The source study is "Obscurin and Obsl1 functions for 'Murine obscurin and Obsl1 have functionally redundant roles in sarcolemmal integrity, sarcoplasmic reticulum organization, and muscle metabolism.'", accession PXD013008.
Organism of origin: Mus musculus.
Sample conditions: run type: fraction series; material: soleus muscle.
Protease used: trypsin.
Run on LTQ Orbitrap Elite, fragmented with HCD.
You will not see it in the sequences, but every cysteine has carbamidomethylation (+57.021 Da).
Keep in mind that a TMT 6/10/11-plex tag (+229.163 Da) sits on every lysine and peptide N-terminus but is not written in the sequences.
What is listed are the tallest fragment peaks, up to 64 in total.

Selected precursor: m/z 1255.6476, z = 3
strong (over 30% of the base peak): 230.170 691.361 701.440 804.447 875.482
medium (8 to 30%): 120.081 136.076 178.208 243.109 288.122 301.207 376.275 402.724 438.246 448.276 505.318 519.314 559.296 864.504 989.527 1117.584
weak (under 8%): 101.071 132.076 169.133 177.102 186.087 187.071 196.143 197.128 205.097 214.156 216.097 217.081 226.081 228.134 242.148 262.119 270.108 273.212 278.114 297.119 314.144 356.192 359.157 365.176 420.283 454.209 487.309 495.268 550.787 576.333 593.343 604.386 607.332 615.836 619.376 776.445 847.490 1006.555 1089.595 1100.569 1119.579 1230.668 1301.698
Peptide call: AFAGDIANQLATDAVQIFGGYGFNTEYPVEK
Conf.: high
Modified residues: only the fixed ones
Elemental formula: C167[13C]8H260N38[15N]2O52
Calculated monoisotopic mass: 3763.9139 Da
Error: +1.9 ppm
Intensity explained: 83%
Cleavages seen: 16 of 30
Organism: Mus musculus
Assigned peaks:
- y1, 376.275
- y2, 505.318
- y3, 604.386
- y4, 701.440
- y5, 864.504
- b1, 301.207
- b2, 448.276
- b3, 519.314
- b4, 576.333
- b5, 691.361
- b6, 804.447
- b7, 875.482
- b8, 989.527
- b9, 1117.584
- b10, 1230.668
- b11, 1301.698
- y2-H2O, 487.309
- a1, 273.212
- a2, 420.283
- a7, 847.490
- a9, 1089.595
- int(PV-CO), 169.133
- int(FG-CO), 177.102
- int(AN), 186.087
- int(DA), 187.071
- int(PV), 197.128
- int(FG), 205.097
- int(QL-CO), 214.156
- int(NT), 216.097
- int(TD), 217.081
- int(VQ), 228.134
- int(QL), 242.148
- int(NQ), 243.109
- int(FN), 262.119
- int(ATD-H2O), 270.108
- int(GGY), 278.114
- int(ATD), 288.122
- int(ANQ), 314.144
- int(NQL), 356.192
- int(ATDA), 359.157
- imm(Q), 101.071
- imm(F), 120.081
- imm(Y), 136.076
- tag ion, 230.170